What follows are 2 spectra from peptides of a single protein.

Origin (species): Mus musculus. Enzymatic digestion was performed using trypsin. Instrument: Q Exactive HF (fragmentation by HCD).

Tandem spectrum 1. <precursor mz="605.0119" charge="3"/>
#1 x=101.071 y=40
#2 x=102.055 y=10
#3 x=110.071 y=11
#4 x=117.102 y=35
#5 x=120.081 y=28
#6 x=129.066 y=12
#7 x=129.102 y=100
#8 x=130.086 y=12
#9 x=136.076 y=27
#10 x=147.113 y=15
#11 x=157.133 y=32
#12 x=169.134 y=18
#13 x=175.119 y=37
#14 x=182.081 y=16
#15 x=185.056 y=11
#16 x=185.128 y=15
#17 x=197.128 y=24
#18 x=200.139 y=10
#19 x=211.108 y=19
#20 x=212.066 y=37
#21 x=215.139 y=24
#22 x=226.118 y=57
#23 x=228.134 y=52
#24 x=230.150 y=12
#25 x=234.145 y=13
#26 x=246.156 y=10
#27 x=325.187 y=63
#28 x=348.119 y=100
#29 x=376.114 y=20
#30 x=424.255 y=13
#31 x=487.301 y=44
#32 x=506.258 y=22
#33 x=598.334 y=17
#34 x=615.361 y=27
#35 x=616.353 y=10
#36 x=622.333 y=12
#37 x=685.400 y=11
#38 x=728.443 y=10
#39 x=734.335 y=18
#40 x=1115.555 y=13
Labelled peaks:
* 101.071 = Q immonium
* 102.055 = E immonium
* 175.119 = y1+
* 200.139 = a2+
* 211.108 = b2-NH3+
* 228.134 = b2+
* 246.156 = y2+
* 424.255 = b4-H2O+
* 487.301 = y5+
* 598.334 = y6-NH3+
* 615.361 = y6+
* 622.333 = y11++
* 728.443 = y7+
* 1115.555 = y10+
Putative peptide: VQLTKKEEELQGALAR, almost certain, 99%

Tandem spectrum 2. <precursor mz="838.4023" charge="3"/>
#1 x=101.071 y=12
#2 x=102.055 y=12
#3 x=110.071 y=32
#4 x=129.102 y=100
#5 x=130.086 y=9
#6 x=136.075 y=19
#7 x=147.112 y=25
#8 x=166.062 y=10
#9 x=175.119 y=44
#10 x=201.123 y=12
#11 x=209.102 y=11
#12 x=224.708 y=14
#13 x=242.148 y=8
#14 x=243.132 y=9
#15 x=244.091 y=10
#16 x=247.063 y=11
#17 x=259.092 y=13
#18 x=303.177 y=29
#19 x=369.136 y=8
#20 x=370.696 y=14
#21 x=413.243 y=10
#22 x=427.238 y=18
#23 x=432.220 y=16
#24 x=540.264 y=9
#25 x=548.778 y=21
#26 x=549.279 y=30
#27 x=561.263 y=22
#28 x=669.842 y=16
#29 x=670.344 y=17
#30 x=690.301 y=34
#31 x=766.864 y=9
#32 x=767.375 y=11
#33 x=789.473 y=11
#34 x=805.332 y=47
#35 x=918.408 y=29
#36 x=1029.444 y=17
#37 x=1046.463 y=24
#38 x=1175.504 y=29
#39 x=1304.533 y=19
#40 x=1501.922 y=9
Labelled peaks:
* 101.071 = Q immonium
* 102.055 = E immonium
* 110.071 = H immonium
* 129.102 = b2++
* 175.119 = y1+
* 209.102 = int(AH)
* 242.148 = int(IQ)
* 243.132 = int(LE)
* 244.091 = int(QD)
* 259.092 = int(EE)
* 303.177 = y3+
* 370.696 = b6++
* 427.238 = b7++
* 432.220 = y4+
* 540.264 = b9-NH3++
* 548.778 = b9++
* 561.263 = y5+
* 669.842 = b11++
* 670.344 = b11++ isotope
* 690.301 = y6+
* 789.473 = b7-CH4SO+
* 805.332 = y7+
* 918.408 = y8+
* 1029.444 = y9-NH3+
* 1046.463 = y9+
* 1175.504 = y10+
Putative peptide: KKM[+15.9949]QAHIQDLEEQLDEEEGAR, almost certain, 99%

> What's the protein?
Myosin-10 (Myh10, Q61879).